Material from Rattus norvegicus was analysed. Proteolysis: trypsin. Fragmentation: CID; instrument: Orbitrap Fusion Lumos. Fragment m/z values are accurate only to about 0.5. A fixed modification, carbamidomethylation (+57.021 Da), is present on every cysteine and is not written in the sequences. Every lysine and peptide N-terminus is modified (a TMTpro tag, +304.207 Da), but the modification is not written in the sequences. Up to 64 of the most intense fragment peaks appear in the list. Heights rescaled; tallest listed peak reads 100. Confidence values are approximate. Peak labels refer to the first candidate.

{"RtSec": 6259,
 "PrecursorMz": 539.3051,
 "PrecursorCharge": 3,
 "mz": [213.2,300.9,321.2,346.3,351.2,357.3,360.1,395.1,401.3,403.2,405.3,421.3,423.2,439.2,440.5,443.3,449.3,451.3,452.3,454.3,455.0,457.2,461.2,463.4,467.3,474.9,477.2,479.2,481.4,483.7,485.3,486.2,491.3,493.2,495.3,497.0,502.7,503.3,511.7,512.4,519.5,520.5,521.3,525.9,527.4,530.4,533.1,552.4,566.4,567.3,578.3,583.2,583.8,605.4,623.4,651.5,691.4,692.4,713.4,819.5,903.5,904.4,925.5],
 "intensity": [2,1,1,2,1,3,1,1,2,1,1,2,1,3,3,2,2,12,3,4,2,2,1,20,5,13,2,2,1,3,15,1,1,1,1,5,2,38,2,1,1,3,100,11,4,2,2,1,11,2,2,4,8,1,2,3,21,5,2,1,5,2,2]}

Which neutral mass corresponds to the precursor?
A neutral mass of 1614.893 Da follows from (m/z − 1.00728) × 3.

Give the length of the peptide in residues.
8 residues in total.

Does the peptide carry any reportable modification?
No modification to report.

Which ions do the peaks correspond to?
451.3 y1 +K, 566.4 y2 +D, 713.4 y3 +F, 357.3 y3++, 463.4 y5++ +PD, 578.3 b2 +LC, 691.4 b3 +L, 903.5 b5 +PD, 525.9 b6++ +F, 454.3 y5-H2O++, 567.3 y2 isotope, 692.4 b3 isotope, 904.4 b5 isotope

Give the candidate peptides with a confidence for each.
  LCLPDFDK: high, 99%

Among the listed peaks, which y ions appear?
y1, y2, y3 and y5.

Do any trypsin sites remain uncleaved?
Zero missed sites.

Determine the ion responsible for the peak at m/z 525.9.
Peak at m/z 525.9, assigned b6++: the first 6 residues (LCLPDF), charge 2+.